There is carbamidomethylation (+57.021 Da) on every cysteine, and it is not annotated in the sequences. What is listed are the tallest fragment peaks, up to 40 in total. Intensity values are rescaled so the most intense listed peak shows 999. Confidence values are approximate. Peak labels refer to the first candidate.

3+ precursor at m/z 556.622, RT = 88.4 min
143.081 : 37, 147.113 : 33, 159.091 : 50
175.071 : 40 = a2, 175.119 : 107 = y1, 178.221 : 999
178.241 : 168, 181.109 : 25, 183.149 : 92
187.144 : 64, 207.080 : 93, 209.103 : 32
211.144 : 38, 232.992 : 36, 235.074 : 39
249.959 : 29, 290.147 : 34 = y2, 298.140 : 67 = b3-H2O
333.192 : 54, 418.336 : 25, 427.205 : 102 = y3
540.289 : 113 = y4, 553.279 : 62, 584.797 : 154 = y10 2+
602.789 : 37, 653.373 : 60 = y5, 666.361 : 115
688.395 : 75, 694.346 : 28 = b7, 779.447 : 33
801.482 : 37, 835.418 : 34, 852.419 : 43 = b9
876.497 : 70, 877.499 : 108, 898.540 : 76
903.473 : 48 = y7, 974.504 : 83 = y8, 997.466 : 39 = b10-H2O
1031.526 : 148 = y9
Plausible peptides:
1. DSLLAHGASYLLHDR, probability 99%
PTMs: none | Chemical formula: C73H114N22O23 | Calculated monoisotopic mass: 1666.8427 Da | Explained intensity: 30% | Bond coverage: 10 of 14 | Residues the ladder does not order: D1-A5
Further peaks fit a co-eluting peptide: M(ox)SPILGYWK, 2+, precursor 555.79. Ions: 147.113 [y1], 235.074 [b2], 333.192 [y2], 553.279 [y4], 666.361 [y5], 779.447 [y6], 876.497 [y7]

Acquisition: The sample derives from Arabidopsis thaliana. Co-immunoprecipitation of epitope-tagged ASF1 from young inflorescences; urea digestion with Lys-C and trypsin; C18 desalting; 140 min nano-LC gradient on an in-house ReproSil C18 column; Orbitrap Fusion/Lumos MS/MS. Experimental condition: strain: Col-0; method: IP-MS, 140 min gradient, Orbitrap. Proteins were digested with trypsin. For these spectra the fragmentation method was HCD.